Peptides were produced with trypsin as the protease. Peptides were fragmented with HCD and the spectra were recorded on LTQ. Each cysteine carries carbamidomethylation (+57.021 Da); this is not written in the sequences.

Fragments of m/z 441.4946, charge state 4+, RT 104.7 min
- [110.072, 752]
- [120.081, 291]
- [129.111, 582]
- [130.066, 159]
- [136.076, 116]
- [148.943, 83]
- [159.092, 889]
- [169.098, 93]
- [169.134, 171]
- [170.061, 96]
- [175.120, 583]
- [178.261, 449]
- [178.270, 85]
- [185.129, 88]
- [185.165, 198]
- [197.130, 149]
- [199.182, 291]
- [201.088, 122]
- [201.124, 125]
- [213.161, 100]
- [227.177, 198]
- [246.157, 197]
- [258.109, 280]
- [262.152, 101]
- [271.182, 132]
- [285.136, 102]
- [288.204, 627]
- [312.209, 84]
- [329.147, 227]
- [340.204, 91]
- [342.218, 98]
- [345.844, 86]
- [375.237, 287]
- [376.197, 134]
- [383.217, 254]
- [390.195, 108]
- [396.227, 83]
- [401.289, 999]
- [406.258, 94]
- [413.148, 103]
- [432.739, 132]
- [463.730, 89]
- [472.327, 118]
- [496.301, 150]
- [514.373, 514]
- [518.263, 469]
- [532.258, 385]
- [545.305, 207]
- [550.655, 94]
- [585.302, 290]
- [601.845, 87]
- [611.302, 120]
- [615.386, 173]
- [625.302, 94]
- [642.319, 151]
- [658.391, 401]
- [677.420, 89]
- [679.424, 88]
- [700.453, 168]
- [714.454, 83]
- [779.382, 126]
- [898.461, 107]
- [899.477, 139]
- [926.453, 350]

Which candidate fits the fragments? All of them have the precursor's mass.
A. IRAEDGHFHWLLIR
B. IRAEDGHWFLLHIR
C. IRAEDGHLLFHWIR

Selected: A, IRAEDGHFHWLLIR. Matching the b and y ions to the spectrum gives 13 for A, 6 for B and 6 for C.

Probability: 99%
Peak labels: 401.289 (y3), 159.092 (imm W), 110.072 (imm H), 288.204 (y2), 175.120 (y1), 514.373 (y4), 532.258 (b9^2), 926.453 (b8), 120.081 (imm F), 199.182 (LL-CO internal), 585.302 (b5), 227.177 (LL internal), 700.453 (y5), 642.319 (b6), 779.382 (b7), 201.088 (AE internal), 390.195 (b7^2), 898.461 (a8), 285.136 (HF internal), 342.218 (y5-NH3^2), 625.302 (b10^2), 463.730 (b8^2)